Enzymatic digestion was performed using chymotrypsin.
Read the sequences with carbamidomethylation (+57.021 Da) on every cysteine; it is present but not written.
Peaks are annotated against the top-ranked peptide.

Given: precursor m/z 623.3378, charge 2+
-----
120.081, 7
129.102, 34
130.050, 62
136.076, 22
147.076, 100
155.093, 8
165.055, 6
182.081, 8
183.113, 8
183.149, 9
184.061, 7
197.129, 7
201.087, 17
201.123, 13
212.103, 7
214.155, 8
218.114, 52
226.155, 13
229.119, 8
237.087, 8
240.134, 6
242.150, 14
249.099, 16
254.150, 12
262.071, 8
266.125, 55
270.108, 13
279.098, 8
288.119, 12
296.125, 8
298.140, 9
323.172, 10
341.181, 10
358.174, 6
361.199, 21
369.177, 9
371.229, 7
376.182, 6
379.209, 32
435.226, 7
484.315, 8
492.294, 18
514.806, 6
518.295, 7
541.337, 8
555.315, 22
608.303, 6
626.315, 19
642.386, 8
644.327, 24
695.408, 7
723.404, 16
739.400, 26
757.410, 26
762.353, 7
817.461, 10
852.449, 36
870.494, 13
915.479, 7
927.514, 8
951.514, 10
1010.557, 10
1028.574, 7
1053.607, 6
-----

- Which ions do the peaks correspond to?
  130.050 y1-NH3
147.076 y1
183.113 internal TV-H2O
201.087 y2-NH3
201.123 internal TV
218.114 y2
270.108 b3-H2O
288.119 b3
358.174 y4-H2O
369.177 b4-H2O
371.229 internal KEI
376.182 y4
379.209 b7²⁺
484.315 internal KEIL
626.315 b6-H2O
644.327 b6
739.400 b7-H2O
757.410 b7
870.494 b8
927.514 b9
1010.557 b10-H2O

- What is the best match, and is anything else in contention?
  EGTVKEILGTAQ (99%)

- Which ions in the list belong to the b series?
  b3, b6, b7, b8 and b9.